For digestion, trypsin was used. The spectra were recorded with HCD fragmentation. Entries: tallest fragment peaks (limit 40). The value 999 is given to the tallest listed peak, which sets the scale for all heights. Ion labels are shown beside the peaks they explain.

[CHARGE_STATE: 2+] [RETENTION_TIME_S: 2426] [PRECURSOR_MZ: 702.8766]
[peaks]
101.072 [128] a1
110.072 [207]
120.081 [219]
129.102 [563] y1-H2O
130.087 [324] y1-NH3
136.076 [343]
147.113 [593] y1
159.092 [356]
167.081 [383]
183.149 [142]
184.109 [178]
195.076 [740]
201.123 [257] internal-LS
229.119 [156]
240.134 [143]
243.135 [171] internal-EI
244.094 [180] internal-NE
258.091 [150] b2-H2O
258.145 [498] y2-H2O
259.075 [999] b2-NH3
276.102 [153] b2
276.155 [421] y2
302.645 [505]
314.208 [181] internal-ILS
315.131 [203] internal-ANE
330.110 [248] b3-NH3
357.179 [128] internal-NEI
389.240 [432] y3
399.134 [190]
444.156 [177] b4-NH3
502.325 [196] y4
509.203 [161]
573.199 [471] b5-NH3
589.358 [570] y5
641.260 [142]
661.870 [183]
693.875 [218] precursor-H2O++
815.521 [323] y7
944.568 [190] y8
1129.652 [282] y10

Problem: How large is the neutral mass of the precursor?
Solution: By the relation M = (m/z − 1.00728) × 2, M is 1403.739 Da.

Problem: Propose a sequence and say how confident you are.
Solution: {"QM(+15.99)ANEILSLLEK": "99%"}

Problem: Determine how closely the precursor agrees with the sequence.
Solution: Calculated m/z: 702.8738; error: +4.0 ppm.

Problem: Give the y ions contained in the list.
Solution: y1, y2, y3, y4, y5, y7, y8 and y10.

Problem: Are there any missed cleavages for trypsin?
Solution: Missed cleavages: none.

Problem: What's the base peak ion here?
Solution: m/z 259.075 corresponds to b2-NH3, i.e. the first 2 residues (QM), charge 1+ after loss of ammonia.